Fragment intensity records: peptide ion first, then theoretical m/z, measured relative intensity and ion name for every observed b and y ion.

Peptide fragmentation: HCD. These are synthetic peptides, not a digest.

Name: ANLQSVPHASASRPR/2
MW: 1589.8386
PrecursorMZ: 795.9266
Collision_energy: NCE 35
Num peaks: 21
175.119 252 y1
186.087 585 b2
272.172 262 y2
299.171 272 b3
427.230 50 b4
441.239 61 y8(2+)
489.765 818 y9(2+)
514.262 192 b5
539.299 172 y10(2+)
582.815 71 y11(2+)
646.845 111 y12(2+)
673.374 71 y6
703.387 61 y13(2+)
744.411 172 y7
760.408 40 y14(2+)
847.442 40 b8
881.470 40 y8
918.479 333 b9
978.523 999 y9
1164.623 161 y11
1319.682 61 b13

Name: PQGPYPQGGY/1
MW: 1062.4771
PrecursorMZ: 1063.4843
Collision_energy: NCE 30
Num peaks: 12
226.119 719 b2
283.140 330 b3
380.193 60 b4
424.183 30 y4
521.235 999 y5
543.256 659 b5
640.309 80 b6
684.299 70 y6
768.367 140 b7
781.352 110 y7
825.389 40 b8
838.373 170 y8

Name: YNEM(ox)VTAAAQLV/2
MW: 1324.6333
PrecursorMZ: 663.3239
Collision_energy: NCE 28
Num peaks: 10
118.086 260 y1
231.170 999 y2
359.229 70 y3
554.192 140 b4
653.260 210 b5
754.308 130 b6
825.345 460 b7
896.382 769 b8
967.419 340 b9
1095.478 529 b10

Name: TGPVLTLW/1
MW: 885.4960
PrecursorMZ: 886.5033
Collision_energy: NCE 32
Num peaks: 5
205.097 70 y1
355.198 270 b4
468.282 999 b5
569.329 140 b6
682.413 200 b7

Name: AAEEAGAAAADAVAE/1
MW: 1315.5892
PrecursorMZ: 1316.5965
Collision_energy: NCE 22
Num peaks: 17
472.204 20 b5
529.225 30 b6
600.262 140 b7
646.304 60 y7
671.299 310 b8
717.341 100 y8
742.337 400 b9
788.378 20 y9
813.374 340 b10
845.400 60 y10
916.437 40 y11
928.401 310 b11
999.438 609 b12
1045.480 10 y12
1098.506 999 b13
1169.543 330 b14
1174.522 20 y13

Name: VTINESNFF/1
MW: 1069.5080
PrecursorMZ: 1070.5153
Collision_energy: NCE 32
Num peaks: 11
201.123 999 b2
313.155 752 y2
314.207 294 b3
428.250 764 b4
514.230 223 y4
557.293 999 b5
644.325 176 b6
757.315 270 y6
758.368 235 b7
870.399 176 y7
905.436 517 b8

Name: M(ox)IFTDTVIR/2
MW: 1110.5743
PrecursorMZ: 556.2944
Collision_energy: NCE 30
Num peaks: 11
175.119 60 y1
261.127 180 b2
288.203 30 y2
387.271 30 y3
408.195 120 b3
426.235 10 y7(2+)
488.319 130 y4
603.346 150 y5
704.394 380 y6
851.462 999 y7
964.546 70 y8